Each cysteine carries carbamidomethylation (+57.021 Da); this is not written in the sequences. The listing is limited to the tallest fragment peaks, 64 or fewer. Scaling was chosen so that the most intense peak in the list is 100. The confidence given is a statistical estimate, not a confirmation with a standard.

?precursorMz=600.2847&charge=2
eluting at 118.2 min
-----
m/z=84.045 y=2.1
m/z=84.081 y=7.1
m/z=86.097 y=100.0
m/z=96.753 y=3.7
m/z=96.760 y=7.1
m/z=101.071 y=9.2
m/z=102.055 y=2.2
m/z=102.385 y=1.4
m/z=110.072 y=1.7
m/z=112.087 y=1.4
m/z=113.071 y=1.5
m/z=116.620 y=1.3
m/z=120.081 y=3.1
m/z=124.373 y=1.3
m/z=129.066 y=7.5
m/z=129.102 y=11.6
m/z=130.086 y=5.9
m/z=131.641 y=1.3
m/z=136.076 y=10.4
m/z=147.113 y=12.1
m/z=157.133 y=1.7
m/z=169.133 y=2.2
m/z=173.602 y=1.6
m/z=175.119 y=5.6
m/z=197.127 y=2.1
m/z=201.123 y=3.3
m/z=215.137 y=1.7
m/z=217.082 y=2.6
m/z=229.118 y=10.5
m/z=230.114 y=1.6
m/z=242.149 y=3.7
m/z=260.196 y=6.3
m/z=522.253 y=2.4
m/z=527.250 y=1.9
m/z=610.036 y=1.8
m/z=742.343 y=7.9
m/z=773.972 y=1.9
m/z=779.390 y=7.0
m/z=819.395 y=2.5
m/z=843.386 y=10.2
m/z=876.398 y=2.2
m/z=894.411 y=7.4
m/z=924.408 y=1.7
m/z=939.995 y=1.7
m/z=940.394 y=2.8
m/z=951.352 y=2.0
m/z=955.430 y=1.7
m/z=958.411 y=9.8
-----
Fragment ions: {"y1": 147.113, "y2": 260.196, "y4": 522.253, "y6": 742.343, "y7": 843.386, "y8": 958.411, "b2": 129.066, "b3": 242.149, "y1-H2O": 129.102, "y1-NH3": 130.086, "y7-CH4SO": 779.390, "y8-CH4SO": 894.411, "y8-H2O": 940.394, "y9-H2O^2": 527.250, "a2": 101.071, "ID-CO internal": 201.123, "DT internal": 217.082, "ID internal": 229.118, "imm(K-NH3)": 84.081, "imm(L/I)": 86.097, "imm(Y)": 136.076}
Interpretation: GAIDTGYM(+15.99)DIK 99%
Modified residues: oxidation on M8 | Chemical formula: C51H82N12O19S | Error: +0.7 ppm | Cleavages seen: 7 of 10 | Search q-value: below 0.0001

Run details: The biological source of the sample is Trichoplax sp. H2. Recorded for this sample: material: whole animals. Proteins were proteolysed with trypsin. Peptides were fragmented with HCD and the spectra were recorded on Q Exactive.